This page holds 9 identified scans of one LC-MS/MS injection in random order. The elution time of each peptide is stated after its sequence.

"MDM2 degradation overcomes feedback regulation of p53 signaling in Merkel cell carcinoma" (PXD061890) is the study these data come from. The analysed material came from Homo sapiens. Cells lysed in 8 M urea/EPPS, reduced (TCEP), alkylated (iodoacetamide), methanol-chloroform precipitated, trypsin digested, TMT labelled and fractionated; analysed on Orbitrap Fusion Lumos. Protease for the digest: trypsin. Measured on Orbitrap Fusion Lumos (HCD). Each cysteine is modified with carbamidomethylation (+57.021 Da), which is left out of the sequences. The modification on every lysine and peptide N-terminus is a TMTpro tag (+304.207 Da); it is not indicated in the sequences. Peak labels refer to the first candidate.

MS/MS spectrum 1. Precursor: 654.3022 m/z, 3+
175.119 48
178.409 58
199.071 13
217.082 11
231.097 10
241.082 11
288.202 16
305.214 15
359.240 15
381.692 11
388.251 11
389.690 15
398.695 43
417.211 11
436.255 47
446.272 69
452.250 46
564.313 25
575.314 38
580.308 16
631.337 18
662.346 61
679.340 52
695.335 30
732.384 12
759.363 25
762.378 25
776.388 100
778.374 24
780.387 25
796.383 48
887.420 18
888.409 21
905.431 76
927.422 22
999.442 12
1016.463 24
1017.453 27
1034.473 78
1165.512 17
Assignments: y1 (175.119), y2 (288.202), y3 (359.240), y4 (446.272), y5 (575.314), y6 (662.346), y7 (776.388), y8 (905.431), y9 (1034.473), y10 (1165.512), b1 (452.250), b2 (580.308), b3 (695.335), b4 (796.383), b5 (927.422), y7-NH3 (759.363), y8-H2O (887.420), y8-NH3 (888.409), y9-H2O (1016.463), y9-NH3 (1017.453), b3-CH4SO (631.337), b4-CH4SO (732.384), b4-H2O (778.374), internal DT-H2O (199.071), internal DT (217.082), tag ion (305.214)
Possible sequences:
* M[Oxidation]QDTMEENSESALR (0.95)
Retention time: 9.6 min

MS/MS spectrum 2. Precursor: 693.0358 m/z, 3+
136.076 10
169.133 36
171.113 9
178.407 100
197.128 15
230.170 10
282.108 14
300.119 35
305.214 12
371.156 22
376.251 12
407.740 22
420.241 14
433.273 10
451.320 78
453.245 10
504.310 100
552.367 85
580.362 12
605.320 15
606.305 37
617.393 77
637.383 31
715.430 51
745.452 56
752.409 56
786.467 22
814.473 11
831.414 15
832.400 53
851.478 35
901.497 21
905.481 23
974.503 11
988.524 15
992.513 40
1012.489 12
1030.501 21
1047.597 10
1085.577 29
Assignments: y1 (451.320), y2 (552.367), y3 (715.430), y4 (786.467), y5 (901.497), y6 (988.524), y7 (1085.577), b1 (376.251), b2 (433.273), b3 (504.310), b4 (617.393), b5 (745.452), b6 (905.481), b7 (992.513), b7-H2O (974.503), internal PSD-H2O (282.108), internal PSD (300.119), internal PSDA (371.156), immonium Y (136.076), tag ion (305.214)
Possible sequences:
* AGALQCSPSDAYTK (0.99)
Retention time: 17.6 min

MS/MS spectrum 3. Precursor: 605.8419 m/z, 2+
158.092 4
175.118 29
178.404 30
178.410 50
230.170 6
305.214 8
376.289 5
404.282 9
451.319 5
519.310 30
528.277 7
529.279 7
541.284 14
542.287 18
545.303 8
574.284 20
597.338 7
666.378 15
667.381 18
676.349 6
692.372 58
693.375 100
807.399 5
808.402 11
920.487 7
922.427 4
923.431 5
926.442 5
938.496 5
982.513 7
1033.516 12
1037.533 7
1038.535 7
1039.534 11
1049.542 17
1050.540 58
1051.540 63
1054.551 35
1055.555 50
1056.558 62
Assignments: y1 (175.118), y5 (545.303), y6 (692.372), y7 (807.399), b1 (404.282), b2 (519.310), b3 (666.378), y1-NH3 (158.092), y5-NH3 (528.277), a1 (376.289), tag ion (305.214)
Possible sequences:
* VDFPSSVR (0.99)
Retention time: 22.5 min

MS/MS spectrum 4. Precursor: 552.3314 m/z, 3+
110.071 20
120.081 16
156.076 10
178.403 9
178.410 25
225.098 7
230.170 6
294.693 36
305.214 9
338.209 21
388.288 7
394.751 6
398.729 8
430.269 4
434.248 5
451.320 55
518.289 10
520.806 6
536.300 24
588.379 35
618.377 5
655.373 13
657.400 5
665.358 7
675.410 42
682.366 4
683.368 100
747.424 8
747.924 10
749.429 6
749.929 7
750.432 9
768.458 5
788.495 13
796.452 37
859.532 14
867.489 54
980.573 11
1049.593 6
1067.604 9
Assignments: y1 (451.320), y2 (588.379), y2^2+ (294.693), y3 (675.410), y3^2+ (338.209), y4 (788.495), y4^2+ (394.751), y5 (859.532), y5^2+ (430.269), b3 (536.300), b4 (683.368), b5 (796.452), b6 (867.489), b7 (980.573), b8 (1067.604), y3-H2O (657.400), b3-H2O (518.289), b4-H2O (665.358), b8-H2O (1049.593), a4 (655.373), a5 (768.458), internal SH (225.098), immonium H (110.071), immonium F (120.081), tag ion (305.214)
Possible sequences:
* GSSFIALSHK (0.99)
Retention time: 27.1 min

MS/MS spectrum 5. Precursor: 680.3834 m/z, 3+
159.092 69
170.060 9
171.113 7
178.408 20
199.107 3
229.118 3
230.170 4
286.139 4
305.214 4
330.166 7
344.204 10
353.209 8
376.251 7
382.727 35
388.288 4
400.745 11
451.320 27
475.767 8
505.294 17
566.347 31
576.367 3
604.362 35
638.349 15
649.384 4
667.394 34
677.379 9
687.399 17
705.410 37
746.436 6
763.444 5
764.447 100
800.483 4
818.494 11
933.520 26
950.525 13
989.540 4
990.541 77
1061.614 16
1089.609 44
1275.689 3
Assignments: y1 (451.320), y2 (566.347), y3 (667.394), y4 (764.447), y4^2+ (382.727), y5 (950.525), y5^2+ (475.767), b1 (376.251), b2 (505.294), b3 (604.362), b4 (705.410), b5 (818.494), b6 (933.520), b7 (990.541), b8 (1089.609), b9 (1275.689), y3-H2O (649.384), y4-H2O (746.436), b4-H2O (687.399), b5-H2O (800.483), a3 (576.367), a8 (1061.614), internal PT-CO (171.113), internal PT (199.107), internal EV (229.118), internal LDG (286.139), internal EVT (330.166), immonium W (159.092), tag ion (305.214)
Possible sequences:
* AEVTLDGVWPTDK (0.99)
Retention time: 58.6 min

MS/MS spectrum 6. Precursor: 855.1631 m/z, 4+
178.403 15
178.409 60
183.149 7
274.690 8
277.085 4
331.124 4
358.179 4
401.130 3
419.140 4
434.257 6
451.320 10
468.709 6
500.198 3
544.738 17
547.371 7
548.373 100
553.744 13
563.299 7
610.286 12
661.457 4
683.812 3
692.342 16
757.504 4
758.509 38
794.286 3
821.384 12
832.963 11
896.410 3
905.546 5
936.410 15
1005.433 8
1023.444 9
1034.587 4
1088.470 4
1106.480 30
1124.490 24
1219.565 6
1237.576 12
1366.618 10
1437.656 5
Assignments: y1 (451.320), y2 (548.373), y2^2+ (274.690), y3 (661.457), y4 (758.509), y5 (905.546), y6 (1034.587), b1 (434.257), b2 (563.299), b3 (692.342), b4 (821.384), b5 (936.410), b6 (1023.444), b7 (1124.490), b8 (1237.576), b9 (1366.618), b10 (1437.656), b6-H2O (1005.433), b7-H2O (1106.480), b8-H2O (1219.565), internal EM[Oxidation] (277.085), internal SDQ (331.124), internal M[Oxidation]PL (358.179), internal SDDT (419.140)
Possible sequences:
* EEEEDSTIEASDQVSDDTVEM[Oxidation]PLPK (0.99)
Retention time: 35.3 min

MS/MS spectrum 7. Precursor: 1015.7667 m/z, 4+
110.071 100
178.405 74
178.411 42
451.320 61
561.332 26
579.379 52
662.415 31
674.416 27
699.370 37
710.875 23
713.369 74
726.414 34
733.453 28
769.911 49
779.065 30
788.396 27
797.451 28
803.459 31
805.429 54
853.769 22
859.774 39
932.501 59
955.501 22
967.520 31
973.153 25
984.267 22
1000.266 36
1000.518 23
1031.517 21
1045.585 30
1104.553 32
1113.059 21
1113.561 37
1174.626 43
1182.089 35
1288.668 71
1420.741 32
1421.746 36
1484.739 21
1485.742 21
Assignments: y1 (451.320), y2 (579.379), y3 (726.414), y4 (797.451), y6 (1031.517), y10 (1484.739), b2 (561.332), b3 (674.416), b4 (803.459), b5 (932.501), b6 (1045.585), b7 (1174.626), b8 (1288.668), b9^2+ (713.369), b10^2+ (769.911), b11^2+ (805.429), b14^2+ (955.501), b17^2+ (1113.059), y3-CH4SO (662.415), y4-CH4SO (733.453), y6-CH4SO (967.520), y10-CH4SO (1420.741), b17-NH3^2+ (1104.553), immonium H (110.071), b17^2+ 13C (1113.561), y10-CH4SO 13C (1421.746), y10 13C (1485.742)
Possible sequences:
* QQIEELENHLATQANNSHITPQDLSM[Oxidation]AM[Oxidation]QK (0.99)
Retention time: 52.8 min

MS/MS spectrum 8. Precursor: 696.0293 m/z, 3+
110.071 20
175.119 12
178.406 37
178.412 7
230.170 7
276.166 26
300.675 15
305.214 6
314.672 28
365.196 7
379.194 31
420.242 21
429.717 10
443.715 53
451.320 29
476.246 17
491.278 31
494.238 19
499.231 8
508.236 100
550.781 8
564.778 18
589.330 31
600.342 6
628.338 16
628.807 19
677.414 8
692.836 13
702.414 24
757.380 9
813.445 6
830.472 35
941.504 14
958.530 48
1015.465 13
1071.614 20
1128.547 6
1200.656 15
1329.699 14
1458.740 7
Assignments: y1 (175.119), y2 (276.166), y4 (476.246), y5 (589.330), y6 (702.414), y7 (830.472), y8 (958.530), y9 (1071.614), y10 (1200.656), y11 (1329.699), y12 (1458.740), b1 (420.242), b2 (491.278), b3 (628.338), b3^2+ (314.672), b4 (757.380), b4^2+ (379.194), b5^2+ (443.715), b6 (1015.465), b6^2+ (508.236), b7 (1128.547), b7^2+ (564.778), b8^2+ (628.807), b9^2+ (692.836), y7-NH3 (813.445), y8-NH3 (941.504), b6-H2O^2+ (499.231), a3 (600.342), immonium H (110.071), tag ion (305.214)
Possible sequences:
* DAHEEEIQQILAETR (0.99)
Retention time: 37.6 min

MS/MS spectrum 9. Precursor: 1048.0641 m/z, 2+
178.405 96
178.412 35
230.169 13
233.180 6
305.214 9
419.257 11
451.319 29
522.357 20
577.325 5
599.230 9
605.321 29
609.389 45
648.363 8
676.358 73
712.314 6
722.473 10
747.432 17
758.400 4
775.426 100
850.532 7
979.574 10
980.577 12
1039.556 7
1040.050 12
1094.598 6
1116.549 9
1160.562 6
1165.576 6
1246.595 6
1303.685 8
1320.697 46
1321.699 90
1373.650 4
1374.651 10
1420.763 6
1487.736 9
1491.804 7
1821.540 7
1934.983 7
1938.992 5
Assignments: y1 (451.319), y2 (522.357), y3 (609.389), y4 (722.473), y5 (850.532), y6 (979.574), y7 (1094.598), y9 (1320.697), b1 (419.257), b3 (605.321), b4 (676.358), b5 (775.426), b8 (1116.549), b10 (1373.650), b5-NH3 (758.400), a3 (577.325), a4 (648.363), a5 (747.432), precursor-NH3^2+ (1039.556), internal PEDEQ (599.230), internal PEDEQI (712.314), tag ion (305.214), y6 13C (980.577), precursor-NH3^2+ 13C (1040.050)
Possible sequences:
* NGEAVPEDEQISAK (0.99)
Retention time: 15.0 min